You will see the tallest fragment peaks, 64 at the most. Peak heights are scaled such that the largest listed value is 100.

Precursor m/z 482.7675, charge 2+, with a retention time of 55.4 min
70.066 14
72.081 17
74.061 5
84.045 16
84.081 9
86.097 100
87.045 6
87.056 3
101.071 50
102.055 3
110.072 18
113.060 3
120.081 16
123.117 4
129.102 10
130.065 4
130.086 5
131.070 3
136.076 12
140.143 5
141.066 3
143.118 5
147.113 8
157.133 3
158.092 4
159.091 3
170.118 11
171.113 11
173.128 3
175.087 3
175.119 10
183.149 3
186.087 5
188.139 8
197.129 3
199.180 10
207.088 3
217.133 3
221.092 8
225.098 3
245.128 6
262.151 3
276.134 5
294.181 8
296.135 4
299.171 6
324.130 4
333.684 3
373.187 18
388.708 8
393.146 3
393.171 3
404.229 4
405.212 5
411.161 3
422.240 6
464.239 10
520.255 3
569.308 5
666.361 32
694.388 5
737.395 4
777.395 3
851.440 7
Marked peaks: 147.113 = y1 +K, 294.181 = y2 +F, 422.240 = y3 +Q, 569.308 = y4 +F, 666.361 = y5 +P, 333.684 = y5++, 851.440 = y7 +GQ, 171.113 = b2 +LG, 299.171 = b3 +Q, 129.102 = y1-H2O, 130.086 = y1-NH3, 404.229 = y3-H2O, 405.212 = y3-NH3, 777.395 = y6-NH3, 143.118 = a2, 158.092 = internal GQ-CO, 186.087 = internal GQ, 217.133 = internal PF-CO, 245.128 = internal PF, 276.134 = internal FQ, 373.187 = internal QPF, 520.255 = internal PFQF, 70.066 = imm(P), 84.045 = imm(Q-NH3), 84.081 = imm(K-NH3), 86.097 = imm(L/I), 101.071 = imm(Q), 120.081 = imm(F)
Peptide: LGQPFQFK
ID confidence: very strong
PTMs: none
Observed mass: 963.520 Da
Termini: one end was not made by the enzyme
Order taken from the database: none

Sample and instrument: Enzyme used for proteolysis: trypsin. The fragmentation method was HCD, and the measurements were made on Q Exactive HF.